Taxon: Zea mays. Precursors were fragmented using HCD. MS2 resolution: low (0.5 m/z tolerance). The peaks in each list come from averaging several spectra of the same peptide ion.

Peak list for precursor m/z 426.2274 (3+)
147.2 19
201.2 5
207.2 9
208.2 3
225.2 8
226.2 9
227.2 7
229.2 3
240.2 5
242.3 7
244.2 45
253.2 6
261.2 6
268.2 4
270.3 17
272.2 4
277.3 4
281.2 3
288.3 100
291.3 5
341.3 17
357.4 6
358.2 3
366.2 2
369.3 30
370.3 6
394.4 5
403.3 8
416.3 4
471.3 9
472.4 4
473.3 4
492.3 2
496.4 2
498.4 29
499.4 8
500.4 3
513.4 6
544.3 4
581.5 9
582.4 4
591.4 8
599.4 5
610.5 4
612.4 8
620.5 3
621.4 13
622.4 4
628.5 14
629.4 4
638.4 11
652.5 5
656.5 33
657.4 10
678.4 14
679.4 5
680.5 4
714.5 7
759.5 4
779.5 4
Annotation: 288.3: y2, 403.3: y3, 621.4: y5, 678.4: y6, 779.5: y7, 270.3: b2, 369.3: b3, 498.4: b4, 599.4: b5, 656.5: b6, 394.4: b7 2+, 473.3: y4-NH3, 253.2: b2-NH3, 638.4: b6-H2O, 242.3: a2, 341.3: a3, 370.3: b3 isotope, 499.4: b4 isotope, 622.4: y5 isotope, 657.4: b6 isotope, 679.4: y6 isotope
Proposed peptide: RLVETGMSDLR [99%]
PTMs: none | Chemical formula: C52H93N17O18S | Monoisotopic mass: 1275.6605 Da | Order taken from the database: R1-L2, L10-R11